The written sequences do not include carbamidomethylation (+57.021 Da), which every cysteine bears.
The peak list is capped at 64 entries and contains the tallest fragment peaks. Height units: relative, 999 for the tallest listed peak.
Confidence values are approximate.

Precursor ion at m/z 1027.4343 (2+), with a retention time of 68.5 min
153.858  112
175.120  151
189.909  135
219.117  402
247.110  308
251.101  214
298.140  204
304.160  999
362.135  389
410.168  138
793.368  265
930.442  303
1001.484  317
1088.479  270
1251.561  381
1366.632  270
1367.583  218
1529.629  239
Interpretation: M[+15.9949]VDYYDYSAHNIFDER
Chance of being right: 0.90
PTMs: oxidation on M1
Calculated mass: 2052.8524 Da
Error: +0.8 ppm
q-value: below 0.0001
Organism: Streptococcus pneumoniae
Observed mass: 2052.854 Da
Fragment matches: 175.120 -> y1, 304.160 -> y2, 930.442 -> y7, 1001.484 -> y8, 1251.561 -> y10, 247.110 -> b2, 362.135 -> b3, 298.140 -> b3-CH4SO, 219.117 -> a2, 251.101 -> int. YS

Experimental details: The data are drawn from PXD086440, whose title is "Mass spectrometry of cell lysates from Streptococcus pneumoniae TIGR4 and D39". The study's record names Streptococcus pneumoniae TIGR4 and Streptococcus pneumoniae D39. Sample conditions: strain: D39; genotype: wild type; material: cell lysate; extract: size-exclusion fractions 4-5, >10 kDa, SDS-PAGE band. The peptides result from digestion with trypsin. Tandem mass spectra were obtained on Q Exactive HF.